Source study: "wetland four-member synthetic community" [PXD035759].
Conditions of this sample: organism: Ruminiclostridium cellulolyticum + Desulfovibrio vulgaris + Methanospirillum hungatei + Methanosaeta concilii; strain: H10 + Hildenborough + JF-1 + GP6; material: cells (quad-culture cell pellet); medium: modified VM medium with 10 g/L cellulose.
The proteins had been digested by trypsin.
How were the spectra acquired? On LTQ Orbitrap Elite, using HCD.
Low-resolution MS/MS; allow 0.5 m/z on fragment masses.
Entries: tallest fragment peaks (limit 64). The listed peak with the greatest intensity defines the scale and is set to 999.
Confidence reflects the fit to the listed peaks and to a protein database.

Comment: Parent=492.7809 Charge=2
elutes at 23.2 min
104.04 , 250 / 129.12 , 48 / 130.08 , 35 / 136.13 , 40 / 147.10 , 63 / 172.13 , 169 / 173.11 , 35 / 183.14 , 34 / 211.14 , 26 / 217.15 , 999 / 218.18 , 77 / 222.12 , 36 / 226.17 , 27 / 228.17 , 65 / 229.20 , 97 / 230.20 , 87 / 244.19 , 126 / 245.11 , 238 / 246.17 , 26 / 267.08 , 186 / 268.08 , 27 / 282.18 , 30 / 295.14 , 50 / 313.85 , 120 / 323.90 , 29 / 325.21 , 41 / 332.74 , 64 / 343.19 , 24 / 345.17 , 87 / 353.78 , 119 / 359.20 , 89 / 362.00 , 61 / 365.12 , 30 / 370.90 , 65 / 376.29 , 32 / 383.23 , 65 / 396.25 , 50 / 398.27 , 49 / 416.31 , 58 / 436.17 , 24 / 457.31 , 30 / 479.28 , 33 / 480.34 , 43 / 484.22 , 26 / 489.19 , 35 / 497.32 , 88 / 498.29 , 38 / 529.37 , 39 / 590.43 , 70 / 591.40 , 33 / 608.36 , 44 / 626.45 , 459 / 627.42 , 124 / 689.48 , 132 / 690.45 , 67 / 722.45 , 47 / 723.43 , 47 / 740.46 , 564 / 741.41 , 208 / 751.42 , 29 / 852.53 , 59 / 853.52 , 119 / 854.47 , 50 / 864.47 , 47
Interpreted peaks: 147.10 -> y1, 244.19 -> y2, 345.17 -> y3, 416.31 -> y4, 529.37 -> y5, 626.45 -> y6, 313.85 -> y6++, 740.46 -> y7, 853.52 -> y8, 245.11 -> b2, 359.20 -> b3, 129.12 -> y1-H2O, 226.17 -> y2-H2O, 398.27 -> y4-H2O, 608.36 -> y6-H2O, 722.45 -> y7-H2O, 217.15 -> a2, 627.42 -> y6 isotope, 854.47 -> y8 isotope
Ranked matches:
1. MINPIATPK, 99%
Molecular formula: C44H77N11O12S; Mass error: -0.1 ppm; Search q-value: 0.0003; Neutral mass: 983.547 Da; Stretches of unproven order: none